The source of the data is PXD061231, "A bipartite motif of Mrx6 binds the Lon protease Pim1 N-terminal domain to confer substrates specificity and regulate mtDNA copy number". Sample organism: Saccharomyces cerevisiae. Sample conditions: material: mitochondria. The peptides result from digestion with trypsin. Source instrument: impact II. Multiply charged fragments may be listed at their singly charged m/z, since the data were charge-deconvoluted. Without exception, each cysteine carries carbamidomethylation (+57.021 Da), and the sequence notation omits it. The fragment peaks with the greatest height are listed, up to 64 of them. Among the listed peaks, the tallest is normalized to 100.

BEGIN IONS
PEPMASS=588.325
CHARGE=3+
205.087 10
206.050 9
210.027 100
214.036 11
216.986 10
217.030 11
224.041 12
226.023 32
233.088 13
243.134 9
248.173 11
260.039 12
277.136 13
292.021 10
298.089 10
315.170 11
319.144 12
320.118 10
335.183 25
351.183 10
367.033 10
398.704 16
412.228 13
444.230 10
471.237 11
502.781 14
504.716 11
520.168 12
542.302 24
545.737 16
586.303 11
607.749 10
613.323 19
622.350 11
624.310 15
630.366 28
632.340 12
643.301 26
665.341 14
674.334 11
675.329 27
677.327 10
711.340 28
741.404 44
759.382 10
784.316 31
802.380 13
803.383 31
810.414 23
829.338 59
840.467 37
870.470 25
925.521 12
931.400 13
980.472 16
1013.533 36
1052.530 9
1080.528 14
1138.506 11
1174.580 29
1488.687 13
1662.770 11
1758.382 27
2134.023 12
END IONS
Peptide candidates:
#1 IRNTGAQVIVSGAYWK - probable, 90%
Mods: none | Share of listed intensity explained: 17% | Bonds covered: 6 of 15 | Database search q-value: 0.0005 | Observed mass: 1761.953 Da | Order not shown by the fragments: I1-G5, A6-Q7, G12-K16
What each peak is:
412.228	b8-NH3 2+
502.781	y9-H2O 2+
542.302	b5
624.310	y5
711.340	y6
741.404	b7
810.414	y7
840.467	b8